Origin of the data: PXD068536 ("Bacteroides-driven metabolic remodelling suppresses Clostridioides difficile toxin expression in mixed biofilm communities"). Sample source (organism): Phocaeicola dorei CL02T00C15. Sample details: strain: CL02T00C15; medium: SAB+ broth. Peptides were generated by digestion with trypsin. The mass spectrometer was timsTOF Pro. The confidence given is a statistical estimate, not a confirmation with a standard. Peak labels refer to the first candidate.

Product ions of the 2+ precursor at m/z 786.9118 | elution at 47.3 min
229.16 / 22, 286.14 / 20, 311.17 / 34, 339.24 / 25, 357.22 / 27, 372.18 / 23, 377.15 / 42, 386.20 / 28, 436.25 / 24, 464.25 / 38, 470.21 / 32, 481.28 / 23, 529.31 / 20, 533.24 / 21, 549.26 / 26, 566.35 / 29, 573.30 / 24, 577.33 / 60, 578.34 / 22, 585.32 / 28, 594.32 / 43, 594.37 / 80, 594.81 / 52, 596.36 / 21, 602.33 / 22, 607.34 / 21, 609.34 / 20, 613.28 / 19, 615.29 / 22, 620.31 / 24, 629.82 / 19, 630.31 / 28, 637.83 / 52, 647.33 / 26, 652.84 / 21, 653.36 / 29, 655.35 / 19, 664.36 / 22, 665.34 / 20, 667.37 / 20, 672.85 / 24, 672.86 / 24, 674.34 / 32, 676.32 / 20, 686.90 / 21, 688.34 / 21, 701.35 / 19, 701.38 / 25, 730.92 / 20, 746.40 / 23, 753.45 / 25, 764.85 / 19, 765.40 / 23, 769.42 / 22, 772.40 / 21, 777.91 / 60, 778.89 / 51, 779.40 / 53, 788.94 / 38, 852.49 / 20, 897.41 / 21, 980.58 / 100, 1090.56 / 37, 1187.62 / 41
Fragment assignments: 602.33 = y5, 1090.56 = y9, 1187.62 = y10, 594.32 = y10^2+, 637.83 = y11^2+, 386.20 = b4, 585.32 = y10-18^2+, 777.91 = prec-18^2+
Candidates:
- QGLSPFQNVLDAQR, 90%
Modified residues: none; Elemental formula: C68H109N21O22; Explained intensity: 16%; Order not shown by the fragments: Q1-L3, F6-V9, L10-R14